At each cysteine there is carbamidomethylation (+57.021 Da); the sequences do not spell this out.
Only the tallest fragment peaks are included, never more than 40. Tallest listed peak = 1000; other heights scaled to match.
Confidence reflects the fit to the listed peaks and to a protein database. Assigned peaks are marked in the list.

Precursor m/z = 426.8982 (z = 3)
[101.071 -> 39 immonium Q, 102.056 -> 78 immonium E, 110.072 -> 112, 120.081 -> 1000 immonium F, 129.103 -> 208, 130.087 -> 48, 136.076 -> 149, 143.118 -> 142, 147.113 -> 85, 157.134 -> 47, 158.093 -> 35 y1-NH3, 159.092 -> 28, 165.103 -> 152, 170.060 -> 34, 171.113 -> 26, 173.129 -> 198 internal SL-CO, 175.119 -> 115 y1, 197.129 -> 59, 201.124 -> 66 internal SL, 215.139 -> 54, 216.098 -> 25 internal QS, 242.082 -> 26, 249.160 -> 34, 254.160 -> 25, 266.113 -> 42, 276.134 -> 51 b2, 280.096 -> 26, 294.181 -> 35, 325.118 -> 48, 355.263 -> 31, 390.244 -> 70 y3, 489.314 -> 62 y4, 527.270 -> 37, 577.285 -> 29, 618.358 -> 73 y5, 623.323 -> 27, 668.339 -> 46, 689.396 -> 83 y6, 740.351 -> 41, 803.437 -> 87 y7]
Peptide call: FQSLNAEVSKR
ID confidence: high
Chemical formula: C55H91N17O18
Theoretical neutral mass: 1277.6728 Da
Precursor mass error: -0.0 ppm
Explained intensity: 55%
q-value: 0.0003
Protein match: Leukocyte elastase inhibitor A (Serpinb1a, Q9D154)
Location: 70-80
Residues whose order the peaks leave open: F1-Q2, S3-L4, S9-K10

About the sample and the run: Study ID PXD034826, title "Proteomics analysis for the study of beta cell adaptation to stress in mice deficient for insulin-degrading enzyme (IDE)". Sample species: Mus musculus. Conditions of this sample: strain: NOD; material: pancreatic islets. The digest was prepared with trypsin. Acquired on timsTOF. Fragment peaks have been charge-reduced to 1+ wherever their charge could be determined.